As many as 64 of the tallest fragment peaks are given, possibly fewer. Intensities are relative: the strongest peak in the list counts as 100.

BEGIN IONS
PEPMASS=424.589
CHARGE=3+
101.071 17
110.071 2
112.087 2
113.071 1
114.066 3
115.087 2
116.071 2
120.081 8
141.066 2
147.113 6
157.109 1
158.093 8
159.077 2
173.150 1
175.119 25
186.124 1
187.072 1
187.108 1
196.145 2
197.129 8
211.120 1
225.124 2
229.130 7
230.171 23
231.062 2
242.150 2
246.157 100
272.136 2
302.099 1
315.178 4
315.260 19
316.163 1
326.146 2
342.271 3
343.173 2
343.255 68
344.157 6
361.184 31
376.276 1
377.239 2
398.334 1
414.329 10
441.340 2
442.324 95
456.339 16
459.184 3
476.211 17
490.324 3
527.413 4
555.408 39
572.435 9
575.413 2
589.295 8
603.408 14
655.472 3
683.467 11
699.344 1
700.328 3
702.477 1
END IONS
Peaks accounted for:
mz,ion
175.12,y1
246.16,y2
361.18,y3
476.21,y4
589.30,y5
343.26,b1
442.32,b2
555.41,b3
683.47,b4
157.11,y1-H2O
158.09,y1-NH3
229.13,y2-NH3
343.17,y3-H2O
344.16,y3-NH3
459.18,y4-NH3
699.34,y6-H2O
700.33,y6-NH3
315.26,a1
414.33,a2
527.41,a3
655.47,a4
159.08,int. N[Deamidated]A-CO
187.07,int. N[Deamidated]A
231.06,int. DN[Deamidated]
242.15,int. LQ
302.10,int. DN[Deamidated]A
101.07,Q immonium
112.09,R-NH3 immonium
230.17,cleaved tag
Candidate peptides:
1) [TMT6plex]-IVLQIDN[Deamidated]AR - 99%
Theoretical neutral mass: 1270.7448 Da
Intensity explained: 83%

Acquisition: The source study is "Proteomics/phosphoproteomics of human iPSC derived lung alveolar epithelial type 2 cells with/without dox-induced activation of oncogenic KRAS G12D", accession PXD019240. The biological source of the sample is Homo sapiens. Sample conditions: strain: iPSC line with NKX2-1 GFP and SFTPC tdTomato reporters; material: iPSC-derived alveolar epithelial type 2 cells; genotype: doxycycline-inducible KRAS G12D in AAVS1; extract: whole proteome; tmt mix: doxycycline vs vehicle. Proteolysis: trypsin. Analysis was carried out on Q Exactive HF-X. Peaks come from MaxQuant's processed lists, in which most multiply charged fragments are given as 1+.